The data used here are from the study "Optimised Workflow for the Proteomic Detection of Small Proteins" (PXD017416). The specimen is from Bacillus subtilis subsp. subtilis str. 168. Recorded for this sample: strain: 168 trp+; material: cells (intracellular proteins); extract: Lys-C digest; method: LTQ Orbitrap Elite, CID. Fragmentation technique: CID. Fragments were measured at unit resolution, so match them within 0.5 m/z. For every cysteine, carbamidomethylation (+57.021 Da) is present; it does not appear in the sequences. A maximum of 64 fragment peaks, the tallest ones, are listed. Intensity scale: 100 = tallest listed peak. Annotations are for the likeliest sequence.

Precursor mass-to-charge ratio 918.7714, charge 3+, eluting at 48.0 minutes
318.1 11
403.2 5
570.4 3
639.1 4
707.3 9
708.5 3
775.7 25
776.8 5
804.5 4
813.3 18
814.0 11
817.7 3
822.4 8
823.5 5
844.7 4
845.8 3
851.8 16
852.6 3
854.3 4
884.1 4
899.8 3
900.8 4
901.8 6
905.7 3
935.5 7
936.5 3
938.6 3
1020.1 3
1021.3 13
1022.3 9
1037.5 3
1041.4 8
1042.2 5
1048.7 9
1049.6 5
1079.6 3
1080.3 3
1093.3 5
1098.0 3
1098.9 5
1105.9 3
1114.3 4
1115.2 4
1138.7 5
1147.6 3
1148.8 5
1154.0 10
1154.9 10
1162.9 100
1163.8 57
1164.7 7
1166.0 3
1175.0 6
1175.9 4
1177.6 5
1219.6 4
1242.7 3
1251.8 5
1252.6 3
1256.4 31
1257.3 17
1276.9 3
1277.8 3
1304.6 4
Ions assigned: 570.4 y4 | 707.3 y5 | 822.4 y6 | 935.5 y7 | 1048.7 y8 | 1147.6 y9 | 1021.3 y16 2+ | 1114.3 y18 2+ | 1162.9 y19 2+ | 775.7 y19 3+ | 1276.9 y21 2+ | 851.8 y21 3+ | 318.1 b3 | 1256.4 b21 2+ | 1304.6 b22 2+ | 813.3 b8 or y20 3+ | 1154.0 y19-NH3 2+ or y19-H2O 2+ | 708.5 y5 M+1 | 823.5 y6 M+1 | 936.5 y7 M+1 | 1049.6 y8 M+1
Candidate: SDDIPADVRMESYQVLLDHYYPK (high, 99%)
Molecular formula: C123H184N30O40S
Theoretical neutral mass: 2753.3007 Da
Error: -3.0 ppm
Share of listed intensity explained: 53%
Backbone bonds with an ion: 13 of 22
Protein match: Sulfate adenylyltransferase (sat, O34764)
Location: 219-241
Observed mass: 2753.292 Da
Stretches of unproven order: S1-D2, A6-D7, V8-Q14